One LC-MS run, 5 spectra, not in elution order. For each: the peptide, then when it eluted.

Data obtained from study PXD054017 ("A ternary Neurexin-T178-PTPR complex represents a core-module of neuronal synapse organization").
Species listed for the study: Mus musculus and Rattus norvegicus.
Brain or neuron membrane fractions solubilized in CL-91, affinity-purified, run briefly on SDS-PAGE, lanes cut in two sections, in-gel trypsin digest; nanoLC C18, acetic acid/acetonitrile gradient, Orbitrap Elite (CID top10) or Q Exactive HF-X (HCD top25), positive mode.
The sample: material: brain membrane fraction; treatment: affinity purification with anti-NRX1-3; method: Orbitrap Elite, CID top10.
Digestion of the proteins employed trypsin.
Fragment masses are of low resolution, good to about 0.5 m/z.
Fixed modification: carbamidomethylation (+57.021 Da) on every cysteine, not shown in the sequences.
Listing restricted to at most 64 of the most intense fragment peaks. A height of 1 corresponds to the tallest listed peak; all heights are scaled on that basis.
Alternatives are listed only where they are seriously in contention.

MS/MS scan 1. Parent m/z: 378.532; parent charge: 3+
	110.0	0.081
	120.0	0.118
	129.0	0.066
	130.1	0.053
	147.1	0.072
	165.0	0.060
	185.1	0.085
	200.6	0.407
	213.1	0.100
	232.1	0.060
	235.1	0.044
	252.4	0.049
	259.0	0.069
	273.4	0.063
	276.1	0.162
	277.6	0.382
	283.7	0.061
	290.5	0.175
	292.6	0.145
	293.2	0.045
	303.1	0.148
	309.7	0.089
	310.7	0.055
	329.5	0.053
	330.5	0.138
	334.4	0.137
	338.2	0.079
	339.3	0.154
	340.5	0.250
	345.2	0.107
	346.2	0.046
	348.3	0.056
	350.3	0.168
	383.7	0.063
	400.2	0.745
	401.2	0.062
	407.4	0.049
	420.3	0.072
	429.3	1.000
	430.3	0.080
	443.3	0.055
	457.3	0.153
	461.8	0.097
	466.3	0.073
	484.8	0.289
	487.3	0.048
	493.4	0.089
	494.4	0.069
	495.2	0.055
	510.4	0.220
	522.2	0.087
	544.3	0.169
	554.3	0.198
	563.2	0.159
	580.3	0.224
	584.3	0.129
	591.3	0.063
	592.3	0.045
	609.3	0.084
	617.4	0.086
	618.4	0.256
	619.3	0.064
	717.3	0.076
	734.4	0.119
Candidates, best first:
1) NPRPDPGPAGR (0.99)
Annotated peaks: y4(2+) 200.6; y2 232.1; y6(2+) 277.6; b5(2+) 290.5; y3 303.1; b6(2+) 339.3; y8(2+) 383.7; y4 400.2; y4+i 401.2; y5 457.3; y9(2+) 461.8; y10(2+) 510.4; y6 554.3; b5 580.3; b7-NH3 717.3; b7 734.4
RT (min): 15.8

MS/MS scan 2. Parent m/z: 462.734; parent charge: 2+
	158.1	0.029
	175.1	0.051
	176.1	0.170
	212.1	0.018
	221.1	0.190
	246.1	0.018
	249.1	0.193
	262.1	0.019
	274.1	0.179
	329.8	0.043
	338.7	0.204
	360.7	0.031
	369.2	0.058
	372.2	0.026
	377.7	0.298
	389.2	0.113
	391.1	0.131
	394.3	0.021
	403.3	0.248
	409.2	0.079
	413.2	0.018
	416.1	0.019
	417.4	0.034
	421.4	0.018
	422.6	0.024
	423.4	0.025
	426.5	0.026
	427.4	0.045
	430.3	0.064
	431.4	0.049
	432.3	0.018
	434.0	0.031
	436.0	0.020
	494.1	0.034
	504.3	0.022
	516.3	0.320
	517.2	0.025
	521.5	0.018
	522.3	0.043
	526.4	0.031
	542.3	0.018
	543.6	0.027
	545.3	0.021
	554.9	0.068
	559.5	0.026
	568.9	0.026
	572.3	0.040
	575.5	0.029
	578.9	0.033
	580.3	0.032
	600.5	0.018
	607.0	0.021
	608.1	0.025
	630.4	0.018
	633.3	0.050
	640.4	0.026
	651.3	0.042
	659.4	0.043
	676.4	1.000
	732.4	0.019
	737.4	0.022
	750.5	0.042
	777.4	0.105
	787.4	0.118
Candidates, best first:
1) FTCIEVR (0.99)
Annotated peaks: y1 175.1; a2 221.1; b2 249.1; y2 274.1; y5(2+) 338.7; y6(2+) 389.2; b3-H2O 391.1; y3 403.3; b3 409.2; b4-H2O 504.3; y4 516.3; y4+i 517.2; b4 522.3; b5-H2O 633.3; b5 651.3; y5-NH3 659.4; y5 676.4; b6-H2O 732.4; y6 777.4
RT (min): 36.4

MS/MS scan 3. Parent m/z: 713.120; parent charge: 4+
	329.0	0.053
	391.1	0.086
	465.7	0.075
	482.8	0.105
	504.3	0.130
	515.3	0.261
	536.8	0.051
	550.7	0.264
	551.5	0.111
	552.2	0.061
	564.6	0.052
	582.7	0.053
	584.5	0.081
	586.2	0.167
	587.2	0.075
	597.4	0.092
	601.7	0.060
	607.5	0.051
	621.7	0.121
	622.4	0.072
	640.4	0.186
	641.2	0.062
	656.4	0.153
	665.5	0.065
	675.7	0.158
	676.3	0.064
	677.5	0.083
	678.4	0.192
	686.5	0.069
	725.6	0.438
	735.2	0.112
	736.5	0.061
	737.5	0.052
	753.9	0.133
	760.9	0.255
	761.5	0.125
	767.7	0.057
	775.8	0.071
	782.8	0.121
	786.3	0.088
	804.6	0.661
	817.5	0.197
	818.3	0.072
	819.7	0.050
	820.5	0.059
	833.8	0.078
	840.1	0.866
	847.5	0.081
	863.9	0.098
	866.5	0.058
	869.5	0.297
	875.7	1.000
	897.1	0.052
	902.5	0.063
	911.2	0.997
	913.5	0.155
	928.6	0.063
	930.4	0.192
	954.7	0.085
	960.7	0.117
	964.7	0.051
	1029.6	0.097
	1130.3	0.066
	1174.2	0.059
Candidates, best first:
1) NEFLSPELVAAASAVADSLPFDKQTTK (0.99)
Annotated peaks: b3 391.1; y8(2+) 482.8; b4 504.3; y11(2+) 640.4; b13-H2O(2+) 656.4; b13(2+) 665.5; y13(2+) 725.6; y22(3+) 753.9; y14(2+) 760.9; b16(2+) 786.3; y15(2+) 804.6; b7 817.5; b7+i 818.3; y16(2+) 840.1; y17(2+) 875.7; y18(2+) 911.2; b8-NH3 913.5; b8 930.4; y19(2+) 960.7; y8 964.7; b9 1029.6; y22(2+) 1130.3
RT (min): 74.2

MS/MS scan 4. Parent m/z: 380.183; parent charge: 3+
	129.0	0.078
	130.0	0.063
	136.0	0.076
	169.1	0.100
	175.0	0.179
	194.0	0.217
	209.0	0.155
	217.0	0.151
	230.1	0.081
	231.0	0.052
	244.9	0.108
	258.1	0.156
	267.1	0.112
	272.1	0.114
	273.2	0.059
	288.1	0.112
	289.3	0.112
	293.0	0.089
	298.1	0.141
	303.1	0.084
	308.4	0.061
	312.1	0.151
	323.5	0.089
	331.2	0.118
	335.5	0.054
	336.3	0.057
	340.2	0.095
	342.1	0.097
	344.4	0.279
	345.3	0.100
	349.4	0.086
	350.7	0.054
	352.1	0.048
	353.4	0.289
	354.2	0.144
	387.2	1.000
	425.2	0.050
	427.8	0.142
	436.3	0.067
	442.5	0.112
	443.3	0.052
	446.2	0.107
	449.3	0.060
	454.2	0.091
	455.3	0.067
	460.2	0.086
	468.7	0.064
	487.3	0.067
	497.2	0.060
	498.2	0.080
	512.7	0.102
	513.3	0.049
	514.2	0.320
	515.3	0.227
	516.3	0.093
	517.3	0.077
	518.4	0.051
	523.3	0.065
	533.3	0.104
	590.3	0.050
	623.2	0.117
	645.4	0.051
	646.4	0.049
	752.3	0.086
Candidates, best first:
1) TKTEYEPDR (0.99)
Annotated peaks: Y immonium 136.0; y1 175.0; b2 230.1; y2-H2O 272.1; a3 or b5-H2O(2+) 303.1; b5(2+) 312.1; b3 331.2; y5(2+) 340.2; y3 387.2; b7(2+) 425.2; b4 460.2; b5 623.2; b6 752.3
RT (min): 16.9

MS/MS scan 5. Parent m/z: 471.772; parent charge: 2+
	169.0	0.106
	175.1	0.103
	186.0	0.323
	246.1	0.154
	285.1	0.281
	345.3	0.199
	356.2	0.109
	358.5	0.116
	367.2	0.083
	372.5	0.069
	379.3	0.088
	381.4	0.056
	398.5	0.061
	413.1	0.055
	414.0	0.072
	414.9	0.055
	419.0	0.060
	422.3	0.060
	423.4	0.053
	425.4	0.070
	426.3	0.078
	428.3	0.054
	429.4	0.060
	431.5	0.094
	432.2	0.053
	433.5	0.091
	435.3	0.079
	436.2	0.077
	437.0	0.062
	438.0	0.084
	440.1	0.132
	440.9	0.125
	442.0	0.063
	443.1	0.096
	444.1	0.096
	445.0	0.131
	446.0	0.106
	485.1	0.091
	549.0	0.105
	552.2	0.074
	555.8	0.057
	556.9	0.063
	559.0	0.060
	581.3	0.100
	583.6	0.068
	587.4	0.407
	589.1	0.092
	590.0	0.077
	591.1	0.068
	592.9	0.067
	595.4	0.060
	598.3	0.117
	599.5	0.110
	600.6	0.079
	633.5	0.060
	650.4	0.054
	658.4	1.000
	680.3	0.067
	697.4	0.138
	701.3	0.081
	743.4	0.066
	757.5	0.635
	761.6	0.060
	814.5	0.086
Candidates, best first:
1) GQVAELVAR (0.99)
Annotated peaks: b2-NH3 169.0; y1 175.1; b2 186.0; y2 246.1; b3 285.1; y3 345.3; b4 356.2; y7(2+) 379.3; b5 485.1; b6-NH3 581.3; y5 587.4; b6 598.3; y6 658.4; b7-NH3 680.3; b7 697.4; y7 757.5
RT (min): 33.8